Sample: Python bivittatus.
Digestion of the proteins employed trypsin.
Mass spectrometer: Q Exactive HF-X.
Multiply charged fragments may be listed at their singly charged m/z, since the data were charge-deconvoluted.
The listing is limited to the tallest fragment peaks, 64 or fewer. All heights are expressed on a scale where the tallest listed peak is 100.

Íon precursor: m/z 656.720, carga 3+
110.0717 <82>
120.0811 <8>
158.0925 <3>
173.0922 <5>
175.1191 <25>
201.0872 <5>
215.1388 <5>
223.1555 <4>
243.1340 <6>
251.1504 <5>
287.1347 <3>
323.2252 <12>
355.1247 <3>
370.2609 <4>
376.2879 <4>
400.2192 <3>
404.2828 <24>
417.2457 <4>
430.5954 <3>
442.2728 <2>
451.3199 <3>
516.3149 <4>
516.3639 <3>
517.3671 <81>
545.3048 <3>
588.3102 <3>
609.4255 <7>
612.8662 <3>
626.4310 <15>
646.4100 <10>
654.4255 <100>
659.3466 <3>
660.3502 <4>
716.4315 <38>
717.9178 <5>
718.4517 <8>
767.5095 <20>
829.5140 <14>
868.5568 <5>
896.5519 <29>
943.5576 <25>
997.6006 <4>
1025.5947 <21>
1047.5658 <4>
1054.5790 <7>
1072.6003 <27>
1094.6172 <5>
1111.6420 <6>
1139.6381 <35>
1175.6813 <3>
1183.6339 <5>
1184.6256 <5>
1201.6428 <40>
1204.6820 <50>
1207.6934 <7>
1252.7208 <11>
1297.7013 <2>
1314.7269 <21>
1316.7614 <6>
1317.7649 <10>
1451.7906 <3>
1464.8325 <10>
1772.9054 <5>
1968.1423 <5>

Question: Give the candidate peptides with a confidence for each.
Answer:
1. [+304.2071]-VLHLEENLISVIER (prob. 99%)

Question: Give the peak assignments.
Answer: 110.0717 (Imm-H); 158.0925 (y1-NH3); 175.1191 (y1); 215.1388 (LE-CO internal); 223.1555 (LH-CO internal); 243.1340 (LE internal); 251.1504 (LH internal); 287.1347 (y2-NH3); 376.2879 (a1); 400.2192 (y3-NH3); 404.2828 (b1); 417.2457 (y3); 516.3149 (y4); 517.3671 (b2); 626.4310 (a3); 654.4255 (b3); 716.4315 (y6); 717.9178 (b10-H2O(2+)); 767.5095 (b4); 829.5140 (y7); 868.5568 (a5); 896.5519 (b5); 943.5576 (y8); 997.6006 (a6); 1025.5947 (b6); 1072.6003 (y9); 1111.6420 (a7); 1139.6381 (b7); 1183.6339 (y10-H2O); 1184.6256 (y10-NH3); 1201.6428 (y10); 1252.7208 (b8); 1297.7013 (y11-NH3); 1314.7269 (y11); 1451.7906 (y12); 1968.1423 (prec)

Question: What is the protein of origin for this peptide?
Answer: Slit homolog 3 protein-like (LOC103062974, A0A9F2WFE4), residues 86 to 99.